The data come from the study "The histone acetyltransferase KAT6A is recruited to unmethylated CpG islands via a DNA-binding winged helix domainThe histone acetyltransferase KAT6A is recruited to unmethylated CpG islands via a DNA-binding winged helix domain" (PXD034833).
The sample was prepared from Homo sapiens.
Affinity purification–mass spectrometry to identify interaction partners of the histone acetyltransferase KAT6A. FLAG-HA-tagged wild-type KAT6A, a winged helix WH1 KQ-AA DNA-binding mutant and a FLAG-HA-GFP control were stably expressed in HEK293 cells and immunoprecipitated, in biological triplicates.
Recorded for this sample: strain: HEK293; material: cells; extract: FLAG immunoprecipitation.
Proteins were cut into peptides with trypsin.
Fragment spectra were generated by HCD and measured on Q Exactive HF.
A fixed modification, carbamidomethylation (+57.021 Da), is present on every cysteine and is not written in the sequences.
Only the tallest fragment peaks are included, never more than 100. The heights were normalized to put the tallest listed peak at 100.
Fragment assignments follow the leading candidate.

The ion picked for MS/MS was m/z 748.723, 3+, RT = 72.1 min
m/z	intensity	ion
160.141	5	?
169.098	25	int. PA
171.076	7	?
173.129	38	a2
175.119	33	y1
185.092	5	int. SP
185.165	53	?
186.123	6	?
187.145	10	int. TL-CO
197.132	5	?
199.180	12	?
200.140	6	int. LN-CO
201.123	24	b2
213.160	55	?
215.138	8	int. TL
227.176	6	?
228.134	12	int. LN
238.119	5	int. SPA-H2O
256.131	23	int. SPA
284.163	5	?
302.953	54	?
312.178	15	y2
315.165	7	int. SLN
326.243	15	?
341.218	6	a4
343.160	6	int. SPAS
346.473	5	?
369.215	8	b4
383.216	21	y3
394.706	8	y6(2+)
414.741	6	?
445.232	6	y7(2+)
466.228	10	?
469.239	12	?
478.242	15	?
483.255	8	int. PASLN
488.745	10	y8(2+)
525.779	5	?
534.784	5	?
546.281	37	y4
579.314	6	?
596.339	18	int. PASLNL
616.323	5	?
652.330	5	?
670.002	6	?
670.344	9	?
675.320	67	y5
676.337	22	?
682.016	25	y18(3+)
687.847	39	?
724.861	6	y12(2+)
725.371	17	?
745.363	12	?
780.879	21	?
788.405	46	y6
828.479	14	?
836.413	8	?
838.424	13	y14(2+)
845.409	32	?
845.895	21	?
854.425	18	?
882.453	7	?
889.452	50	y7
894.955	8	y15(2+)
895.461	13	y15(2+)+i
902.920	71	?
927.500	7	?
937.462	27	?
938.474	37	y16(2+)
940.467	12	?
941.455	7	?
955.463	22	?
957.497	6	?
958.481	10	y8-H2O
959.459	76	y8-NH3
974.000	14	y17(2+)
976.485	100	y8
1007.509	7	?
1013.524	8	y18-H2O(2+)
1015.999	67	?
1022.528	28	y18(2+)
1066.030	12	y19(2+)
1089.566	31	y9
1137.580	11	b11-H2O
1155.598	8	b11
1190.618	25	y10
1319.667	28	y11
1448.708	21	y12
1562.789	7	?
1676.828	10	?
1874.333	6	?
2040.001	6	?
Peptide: ISPASLNLEETLSTLEYAHR - very high
Molecular formula: C98H158N26O34
Calculated monoisotopic mass: 2243.1434 Da
Cleavages seen: 18 of 19
From protein: Kinesin-like protein KIF11 (KIF11, P52732)
Residues: 336-355
Observed mass: 2243.147 Da
Termini: one end was not made by the enzyme